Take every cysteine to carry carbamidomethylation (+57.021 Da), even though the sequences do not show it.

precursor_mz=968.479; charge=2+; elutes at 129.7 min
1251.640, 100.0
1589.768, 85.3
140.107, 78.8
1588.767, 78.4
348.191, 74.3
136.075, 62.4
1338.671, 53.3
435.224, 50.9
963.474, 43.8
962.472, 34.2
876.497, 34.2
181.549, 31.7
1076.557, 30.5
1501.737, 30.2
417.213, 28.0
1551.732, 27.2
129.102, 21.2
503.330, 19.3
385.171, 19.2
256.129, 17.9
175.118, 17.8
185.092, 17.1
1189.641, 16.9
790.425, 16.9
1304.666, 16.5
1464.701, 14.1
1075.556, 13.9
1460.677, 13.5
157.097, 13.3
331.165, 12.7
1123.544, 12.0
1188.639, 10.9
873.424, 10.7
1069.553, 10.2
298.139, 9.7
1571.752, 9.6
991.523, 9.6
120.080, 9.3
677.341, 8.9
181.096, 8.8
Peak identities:
503.330,y4
876.497,y7
991.523,y8
1251.640,y10
1338.671,y11
1501.737,y12
1588.767,y13
348.191,b2
435.224,b3
129.102,y1-H2O
1571.752,y13-NH3
331.165,b2-NH3
417.213,b3-H2O
157.097,int SP-CO
185.092,int SP
136.075,immonium Y
1589.768,y13 M+1
Sequence: YK[Propionyl]SYSPYDMLESIRK
Chance of being right: 90%
Formula: C88H134N20O27S; Matched intensity: 60%; Backbone bonds with an ion: 7 of 14; Neutral mass: 1934.943 Da; Order not fixed by the main ion series: Y1-K2, P6-Y7, M9-E11, S12-K15

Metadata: The study covers Escherichia coli and Homo sapiens. Sample conditions: strain: A549; material: cells; treatment: 4% formaldehyde fixation; dose: 1 mM labeling reagent; time: 30 min labeling; medium: Ham's F-12K with 10% FBS. Protein digestion was performed with trypsin. The instrument in this experiment was Orbitrap Eclipse; ions were fragmented by HCD.